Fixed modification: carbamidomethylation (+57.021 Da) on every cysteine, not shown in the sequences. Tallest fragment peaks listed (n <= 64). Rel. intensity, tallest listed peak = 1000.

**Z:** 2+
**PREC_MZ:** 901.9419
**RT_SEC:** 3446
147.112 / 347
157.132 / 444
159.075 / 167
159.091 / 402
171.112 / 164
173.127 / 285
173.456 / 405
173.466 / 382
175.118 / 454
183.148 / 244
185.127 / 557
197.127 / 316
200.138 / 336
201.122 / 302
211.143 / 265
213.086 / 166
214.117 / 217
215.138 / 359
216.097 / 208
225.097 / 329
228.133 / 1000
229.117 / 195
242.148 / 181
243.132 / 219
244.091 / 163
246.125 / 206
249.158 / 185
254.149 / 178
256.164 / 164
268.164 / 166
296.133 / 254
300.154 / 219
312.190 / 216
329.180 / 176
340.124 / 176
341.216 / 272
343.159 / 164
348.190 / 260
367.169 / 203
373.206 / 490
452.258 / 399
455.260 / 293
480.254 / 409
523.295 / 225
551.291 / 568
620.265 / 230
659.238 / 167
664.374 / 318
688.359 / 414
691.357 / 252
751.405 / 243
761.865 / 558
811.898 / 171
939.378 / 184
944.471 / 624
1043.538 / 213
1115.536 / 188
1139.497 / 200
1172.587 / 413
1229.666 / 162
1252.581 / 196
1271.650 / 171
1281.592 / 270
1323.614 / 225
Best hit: ALASHALSIFGDHSDVY
Confidence: very strong, 99%
Calculated monoisotopic mass: 1801.8635 Da | Matched intensity: 31% | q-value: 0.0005 | Order not fixed by the main ion series: A1-L2, S4-H5, F10-D12, H13-D15, V16-Y17
Explained peaks: a2 = 157.132, b2 = 185.127, b3 = 256.164, ASH internal = 296.133, DHS internal = 340.124, SIF internal = 348.190, ASHA internal = 367.169, a5 = 452.258, b5 = 480.254, a6 = 523.295, b6 = 551.291, y5 = 620.265, b7 = 664.374, b8 = 751.405, b15++ = 761.865, y8 = 939.378, y10 = 1139.497, y11 = 1252.581, y12 = 1323.614

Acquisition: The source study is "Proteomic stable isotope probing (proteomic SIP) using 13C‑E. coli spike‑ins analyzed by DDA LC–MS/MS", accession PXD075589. Protease used: trypsin. Acquisition details: instrument Orbitrap Fusion, fragmentation HCD.